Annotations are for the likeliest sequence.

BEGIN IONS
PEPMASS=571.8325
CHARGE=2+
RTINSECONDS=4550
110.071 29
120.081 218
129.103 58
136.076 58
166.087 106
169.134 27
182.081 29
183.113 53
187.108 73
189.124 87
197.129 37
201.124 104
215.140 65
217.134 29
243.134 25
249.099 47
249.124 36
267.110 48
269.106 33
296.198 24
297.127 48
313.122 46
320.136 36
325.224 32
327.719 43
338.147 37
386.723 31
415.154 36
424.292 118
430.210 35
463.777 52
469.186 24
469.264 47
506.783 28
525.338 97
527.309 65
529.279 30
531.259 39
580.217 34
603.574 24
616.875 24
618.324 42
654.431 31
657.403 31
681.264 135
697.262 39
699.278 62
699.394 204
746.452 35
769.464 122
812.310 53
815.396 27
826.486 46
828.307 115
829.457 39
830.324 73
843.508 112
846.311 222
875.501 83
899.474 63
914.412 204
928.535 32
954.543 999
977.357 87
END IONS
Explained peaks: y2 (189.124) | y6 (618.324) | b3 (325.224) | b4 (424.292) | b5 (525.338) | b7 (769.464) | b8 (826.486) | b9 (954.543) | b10^2+ (527.309) | b9-NH3^2+ (469.264) | internal-PVV (296.198) | internal-PFGQ (430.210) | internal-PFGQV (529.279) | imm F (120.081)
Rank 1: KPVVTPFGQVA [99%]
Calculated mass: 1141.6495 Da
Mass error: +0.8 ppm
Matched intensity: 40%
Cleavages seen: 7 of 10
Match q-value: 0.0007
From protein: Arf-GAP domain and FG repeat-containing protein 1 (AGFG1, P52594)
Residues: 523-533
Species: Homo sapiens
Order not fixed by the main ion series: K1-V3, P6-F7
Likely co-fragmented peptide: EHAMETM[Oxidation]MF/2 at m/z 571.72, with y1 (166.087) | b2 (267.110) | y2 (297.127) | b3 (338.147) | b4 (469.186) | b6 (699.278) | b7 (846.311) | b8 (977.357)

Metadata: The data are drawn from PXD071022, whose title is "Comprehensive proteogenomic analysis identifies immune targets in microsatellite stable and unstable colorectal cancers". Organism(s): Homo sapiens. Experimental condition: material: primary tumor tissue (colon); clinical group: colorectal adenocarcinoma; extract: HLA class I peptides (W6/32 immunoprecipitation). The peptides were measured without protease digestion. MS/MS acquired on Orbitrap Ascend.